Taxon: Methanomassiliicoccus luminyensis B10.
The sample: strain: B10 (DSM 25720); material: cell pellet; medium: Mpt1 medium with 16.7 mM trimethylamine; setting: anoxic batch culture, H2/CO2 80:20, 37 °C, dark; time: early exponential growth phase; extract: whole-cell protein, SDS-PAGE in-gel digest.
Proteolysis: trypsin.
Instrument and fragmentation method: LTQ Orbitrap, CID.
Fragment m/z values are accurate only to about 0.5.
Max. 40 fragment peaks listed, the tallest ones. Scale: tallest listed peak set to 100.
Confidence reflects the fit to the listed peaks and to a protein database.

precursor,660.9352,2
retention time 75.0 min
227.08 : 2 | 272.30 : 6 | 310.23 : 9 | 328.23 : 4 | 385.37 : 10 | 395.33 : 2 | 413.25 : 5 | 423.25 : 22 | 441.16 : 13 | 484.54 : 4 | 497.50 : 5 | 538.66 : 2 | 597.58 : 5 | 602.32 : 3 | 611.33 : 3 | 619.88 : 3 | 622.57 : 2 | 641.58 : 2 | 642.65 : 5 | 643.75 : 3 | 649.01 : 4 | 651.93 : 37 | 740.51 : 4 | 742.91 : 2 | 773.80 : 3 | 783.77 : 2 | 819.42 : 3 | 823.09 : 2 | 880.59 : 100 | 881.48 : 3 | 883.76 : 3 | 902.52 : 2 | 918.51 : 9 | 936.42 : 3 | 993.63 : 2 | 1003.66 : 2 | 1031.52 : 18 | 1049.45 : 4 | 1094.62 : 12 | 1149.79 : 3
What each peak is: y2 +PR = 272.30, y3 +I = 385.37, y4 +V = 484.54, y5 +I = 597.58, y8 +PVS = 880.59, y9 +I = 993.63, y9²⁺ = 497.50, y10 +T = 1094.62, b2 +IL = 227.08, b3 +T = 328.23, b3-H2O = 310.23, b4-H2O = 423.25, b8-H2O = 819.42, b9-H2O = 918.51, b10-H2O = 1031.52, a4 = 413.25, b4 or y8²⁺ = 441.16, parent-H2O²⁺ = 651.93, y8 M+1 = 881.48
Peptide matches: {"ILTIPVSIVIPR": "99%"}
Mods: none
Elemental formula: C63H113N15O15
Mass error: +1.4 ppm
Backbone bonds with an ion: 7 of 11
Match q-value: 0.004
From protein: XRE family transcriptional regulator (MMINT_17550, R9T8R7)
Location: 147-158